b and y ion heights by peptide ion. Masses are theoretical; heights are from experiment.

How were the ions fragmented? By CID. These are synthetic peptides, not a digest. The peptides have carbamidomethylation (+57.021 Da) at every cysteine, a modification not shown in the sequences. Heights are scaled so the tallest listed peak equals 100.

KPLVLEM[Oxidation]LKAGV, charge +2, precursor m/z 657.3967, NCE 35
226.155(11) "b(2)"
246.145(4) "y(3)"
339.239(9) "b(3)"
374.240(14) "y(4)"
382.205(1) "y(7) 2+"
414.238(1) "b(7) 2+"
438.307(32) "b(4)"
470.780(2) "b(8) 2+"
487.324(8) "y(5)"
488.281(3) "y(9) 2+"
534.828(31) "b(9) 2+"
544.823(2) "y(10) 2+"
551.392(24) "b(5)"
570.346(100) "b(10) 2+"
593.349(39) "y(11) 2+"
598.857(36) "b(11) 2+"
634.359(24) "y(6)"
680.434(15) "b(6)"
763.402(26) "y(7)"
827.470(14) "b(7)"
876.486(59) "y(8)"
940.554(69) "b(8)"
975.554(25) "y(9)"
1068.649(21) "b(9)"
1088.638(20) "y(10)"
1139.686(1) "b(10)"
1185.691(21) "y(11)"
1196.707(1) "b(11)"

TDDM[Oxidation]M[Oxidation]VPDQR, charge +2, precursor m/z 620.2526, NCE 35
175.119(1) "y(1)"
217.082(1) "b(2)"
303.178(21) "y(2)"
332.109(1) "b(3)"
381.184(1) "y(6) 2+"
418.204(2) "y(3)"
454.702(2) "y(7) 2+"
479.144(2) "b(4)"
512.215(11) "y(8) 2+"
515.257(100) "y(4)"
569.729(2) "y(9) 2+"
614.326(3) "y(5)"
626.180(1) "b(5)"
725.248(47) "b(6)"
761.361(5) "y(6)"
822.301(2) "b(7)"
908.396(2) "y(7)"
937.328(9) "b(8)"
1023.423(2) "y(8)"
1065.386(2) "b(9)"
1138.450(1) "y(9)"

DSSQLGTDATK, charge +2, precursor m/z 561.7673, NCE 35
203.066(4) "b(2)"
248.160(4) "y(2)"
268.140(1) "y(5) 2+"
290.098(2) "b(3)"
319.198(4) "y(3)"
353.193(1) "y(7) 2+"
417.222(3) "y(8) 2+"
418.157(11) "b(4)"
434.225(11) "y(4)"
460.738(25) "y(9) 2+"
504.254(3) "y(10) 2+"
531.241(49) "b(5)"
535.272(20) "y(5)"
588.262(4) "b(6)"
592.294(100) "y(6)"
689.310(4) "b(7)"
705.378(41) "y(7)"
804.337(3) "b(8)"
833.436(9) "y(8)"
875.374(4) "b(9)"
920.468(10) "y(9)"
976.422(6) "b(10)"

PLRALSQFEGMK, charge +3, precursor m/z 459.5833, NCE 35
139.580(1) "y(2) 2+"
147.113(7) "y(1)"
168.091(1) "y(3) 2+"
184.126(1) "b(3) 2+"
211.144(4) "b(2)"
219.645(3) "b(4) 2+"
232.612(1) "y(4) 2+"
276.187(20) "b(5) 2+"
278.153(2) "y(2)"
306.147(22) "y(5) 2+"
319.703(23) "b(6) 2+"
335.175(40) "y(3)"
367.245(8) "b(3)"
370.176(24) "y(6) 2+"
383.732(34) "b(7) 2+"
413.692(9) "y(7) 2+"
438.282(8) "b(4)"
464.217(7) "y(4)"
521.788(14) "b(9) 2+"
550.298(20) "b(10) 2+"
551.366(36) "b(5)"
583.803(45) "y(10) 2+"
611.286(100) "y(5)"
615.819(2) "b(11) 2+"
638.398(14) "b(6)"
640.345(74) "y(11) 2+"
739.344(18) "y(6)"
766.457(25) "b(7)"
826.376(16) "y(7)"
913.525(2) "b(8)"
939.460(1) "y(8)"
1010.498(1) "y(9)"
1042.568(1) "b(9)"
1099.589(3) "b(10)"

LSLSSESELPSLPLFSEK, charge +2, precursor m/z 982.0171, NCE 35
276.155(1) "y(2)"
314.207(1) "b(3)"
363.187(2) "y(3)"
401.239(1) "b(4)"
488.271(1) "b(5)"
509.284(1) "y(9) 2+"
510.256(2) "y(4)"
617.314(1) "b(6)"
623.340(1) "y(5)"
630.348(1) "y(11) 2+"
704.346(1) "b(7)"
720.393(34) "y(6)"
738.385(1) "y(13) 2+"
825.417(1) "y(15) 2+"
833.389(9) "b(8)"
833.477(9) "y(7)"
881.959(2) "y(16) 2+"
920.509(3) "y(8)"
925.475(1) "y(17) 2+"
946.473(17) "b(9)"
1017.562(100) "y(9)"
1043.526(1) "b(10)"
1130.558(20) "b(11)"
1130.646(20) "y(10)"
1243.642(9) "b(12)"
1259.688(4) "y(11)"
1340.694(1) "b(13)"
1346.720(8) "y(12)"
1453.778(1) "b(14)"
1475.763(2) "y(13)"
1562.795(2) "y(14)"
1600.847(2) "b(15)"
1649.827(1) "y(15)"
1687.879(1) "b(16)"
1816.922(1) "b(17)"

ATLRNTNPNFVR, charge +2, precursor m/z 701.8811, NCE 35
274.187(7) "y(2)"
286.176(1) "b(3)"
329.188(1) "b(6) 2+"
386.209(3) "b(7) 2+"
421.256(10) "y(3)"
424.225(3) "y(7) 2+"
434.735(2) "b(8) 2+"
442.277(18) "b(4)"
481.246(1) "y(8) 2+"
491.757(8) "b(9) 2+"
535.299(6) "y(4)"
556.320(22) "b(5)"
559.297(8) "y(9) 2+"
565.291(31) "b(10) 2+"
614.825(6) "b(11) 2+"
615.839(31) "y(10) 2+"
632.352(100) "y(5)"
657.368(20) "b(6)"
666.363(8) "y(11) 2+"
746.394(38) "y(6)"
771.411(84) "b(7)"
847.442(43) "y(7)"
868.464(4) "b(8)"
961.485(84) "y(8)"
982.506(30) "b(9)"
1117.586(1) "y(9)"
1129.575(27) "b(10)"
1228.643(53) "b(11)"
1230.670(2) "y(10)"